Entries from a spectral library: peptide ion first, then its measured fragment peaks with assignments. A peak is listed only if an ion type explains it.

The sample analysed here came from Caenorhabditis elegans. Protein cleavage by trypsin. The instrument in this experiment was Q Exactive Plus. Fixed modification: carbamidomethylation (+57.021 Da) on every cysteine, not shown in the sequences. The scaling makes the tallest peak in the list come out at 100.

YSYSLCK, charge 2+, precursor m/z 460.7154
129.102 8 y1-18
130.086 2 y1-17
133.044 6 C(cam) immonium
136.076 100 Y immonium
147.113 3 y1
173.129 11 int SL-28
201.124 6 int SL
223.108 24 a2
251.103 9 b2
289.133 2 y2-18
307.144 30 y2
338.133 2 int SYS
361.152 2 int SLC
420.227 10 y3
507.260 14 y4
670.322 18 y5
757.357 22 y6
Confidence: 0.99